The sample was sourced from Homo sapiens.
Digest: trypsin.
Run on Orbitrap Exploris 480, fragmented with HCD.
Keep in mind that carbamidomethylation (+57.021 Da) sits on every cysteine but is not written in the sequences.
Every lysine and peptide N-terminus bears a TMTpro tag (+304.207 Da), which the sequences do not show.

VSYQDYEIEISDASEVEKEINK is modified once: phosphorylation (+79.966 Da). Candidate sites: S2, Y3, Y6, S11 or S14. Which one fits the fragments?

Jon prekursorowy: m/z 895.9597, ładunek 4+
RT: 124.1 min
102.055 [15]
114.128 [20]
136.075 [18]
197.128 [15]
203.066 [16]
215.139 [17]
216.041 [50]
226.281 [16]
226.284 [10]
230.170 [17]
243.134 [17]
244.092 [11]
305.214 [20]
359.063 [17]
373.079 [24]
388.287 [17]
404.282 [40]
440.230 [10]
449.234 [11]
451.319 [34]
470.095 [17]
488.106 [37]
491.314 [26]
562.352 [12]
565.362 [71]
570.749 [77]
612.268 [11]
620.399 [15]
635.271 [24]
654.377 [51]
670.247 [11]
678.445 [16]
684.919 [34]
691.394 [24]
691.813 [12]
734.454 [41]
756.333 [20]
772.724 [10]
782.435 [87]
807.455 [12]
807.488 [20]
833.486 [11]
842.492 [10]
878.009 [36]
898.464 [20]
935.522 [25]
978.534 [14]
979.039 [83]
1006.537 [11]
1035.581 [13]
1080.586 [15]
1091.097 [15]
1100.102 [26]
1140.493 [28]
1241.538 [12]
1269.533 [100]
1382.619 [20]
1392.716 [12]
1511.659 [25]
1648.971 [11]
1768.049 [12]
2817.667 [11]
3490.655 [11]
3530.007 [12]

Take b3 at 654.377 and b4 at 782.435: this evidence fits Y6 and not Y3. Looking at b2 at 491.314, b3 at 654.377 and b4 at 782.435, the match is with Y6, not with S2. Fits Y6, not S11: y12^2 at 979.039, b6 at 1140.493 and b7 at 1269.533. It sits on Y6: VSYQDY[+79.9663]EIEISDASEVEKEINK.

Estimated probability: 99%
Marked peaks:
- y1, 451.319
- y2, 565.362
- y3, 678.445
- y4, 807.488
- y5^2, 620.399
- y6^2, 684.919
- y7^2, 734.454
- y9^2, 842.492
- y10^2, 878.009
- y11^2, 935.522
- y12^2, 979.039
- y13^2, 1035.581
- y14^2, 1100.102
- b1, 404.282
- b2, 491.314
- b3, 654.377
- b4, 782.435
- b6, 1140.493
- b7, 1269.533
- b8, 1382.619
- b9, 1511.659
- y9-18^2, 833.486
- y14-18^2, 1091.097
- a7, 1241.538
- int SD, 203.066
- int EI-28, 215.139
- int EI, 243.134
- int QD, 244.092
- int DY[+79.9663], 359.063
- int Y[+79.9663]E, 373.079
- int DY[+79.9663]E-18, 470.095
- int DY[+79.9663]E, 488.106
- int EK, 562.352
- int EKE, 691.394
- immonium E, 102.055
- immonium Y, 136.075
- immonium Y(ph), 216.041
- tag ion, 305.214